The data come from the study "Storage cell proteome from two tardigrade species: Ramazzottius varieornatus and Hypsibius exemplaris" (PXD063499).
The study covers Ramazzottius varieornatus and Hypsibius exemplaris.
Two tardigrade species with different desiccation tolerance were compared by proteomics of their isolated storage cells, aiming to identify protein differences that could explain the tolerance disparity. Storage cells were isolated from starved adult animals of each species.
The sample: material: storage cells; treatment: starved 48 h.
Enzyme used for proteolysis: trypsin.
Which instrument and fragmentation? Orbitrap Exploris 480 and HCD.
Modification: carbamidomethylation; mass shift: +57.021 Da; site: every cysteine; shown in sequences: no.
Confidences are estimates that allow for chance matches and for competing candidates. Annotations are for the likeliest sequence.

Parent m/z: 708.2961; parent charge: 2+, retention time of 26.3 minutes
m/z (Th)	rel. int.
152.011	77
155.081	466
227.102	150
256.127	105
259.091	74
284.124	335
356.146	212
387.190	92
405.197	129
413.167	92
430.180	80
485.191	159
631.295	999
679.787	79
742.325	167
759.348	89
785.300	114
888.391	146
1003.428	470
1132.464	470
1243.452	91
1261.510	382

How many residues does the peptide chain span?
The peptide has 12 residues.

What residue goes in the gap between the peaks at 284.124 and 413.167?
Observed 129.043, residue mass 129.043, matched to glutamate (E).

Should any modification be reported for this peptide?
No modification to report.

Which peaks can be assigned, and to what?
y3 405.197, y5 631.295, y6 759.348, y7 888.391, y8 1003.428, y9 1132.464, y10 1261.510, y11++ 679.787, b2 155.081, b3 284.124, b4 413.167, b7 785.300, y3-H2O 387.190, y6-NH3 742.325, a3 256.127, int PE 227.102, int EE 259.091, int PEE 356.146, int PEEE 485.191

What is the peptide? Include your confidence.
GPEEDEQPEEEK
Confidence: almost certain, 99%

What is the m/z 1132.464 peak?
m/z 1132.464 is assigned as y9, that is, the last 9 residues (EDEQPEEEK), charge 1+.

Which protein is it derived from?
40S ribosomal protein S25 (BV898_08342, A0A1W0WQU1, Hypsibius exemplaris), residues 112 to 123.